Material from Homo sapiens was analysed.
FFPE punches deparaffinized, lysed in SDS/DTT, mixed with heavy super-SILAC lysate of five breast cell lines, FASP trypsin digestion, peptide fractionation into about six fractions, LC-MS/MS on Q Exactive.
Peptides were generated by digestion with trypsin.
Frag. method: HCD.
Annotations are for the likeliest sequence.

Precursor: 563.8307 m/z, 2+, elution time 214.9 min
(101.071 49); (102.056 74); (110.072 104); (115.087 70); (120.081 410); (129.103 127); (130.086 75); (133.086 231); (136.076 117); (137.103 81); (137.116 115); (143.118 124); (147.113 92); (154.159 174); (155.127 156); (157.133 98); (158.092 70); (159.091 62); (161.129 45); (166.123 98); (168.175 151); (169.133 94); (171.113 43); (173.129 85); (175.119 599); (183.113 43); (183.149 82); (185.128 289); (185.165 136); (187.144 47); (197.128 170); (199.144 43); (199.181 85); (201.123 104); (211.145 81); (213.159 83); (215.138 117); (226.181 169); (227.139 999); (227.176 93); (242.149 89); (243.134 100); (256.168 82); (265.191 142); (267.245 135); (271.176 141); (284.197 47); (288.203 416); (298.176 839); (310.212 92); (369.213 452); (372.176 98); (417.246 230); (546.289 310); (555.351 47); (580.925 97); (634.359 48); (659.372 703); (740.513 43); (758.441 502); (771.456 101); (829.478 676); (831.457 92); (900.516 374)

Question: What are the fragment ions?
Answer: 102.056: imm. E; 143.118: internal AV-CO; 157.133: internal LA-CO; 158.092: y1-NH3; 171.113: internal AV; 175.119: y1; 185.128: internal LA; 185.165: internal VL-CO; 199.144: a2; 213.159: internal VL; 215.138: internal LE-CO; 227.139: b2; 242.149: internal AAV; 243.134: internal LE; 256.168: internal LAA; 271.176: y2-NH3; 284.197: internal AVL; 288.203: y2; 298.176: b3; 369.213: b4; 372.176: internal LEE; 417.246: y3; 546.289: y4; 659.372: y5; 758.441: y6; 829.478: y7; 900.516: y8

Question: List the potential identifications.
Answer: [Acetyl]-ALAAVLEELR (confidence 0.99)

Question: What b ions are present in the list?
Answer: b2, b3 and b4.

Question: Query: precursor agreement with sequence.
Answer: Theoretical m/z = 563.8270, thus error = +6.6 ppm.

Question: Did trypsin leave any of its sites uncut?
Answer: No site was missed.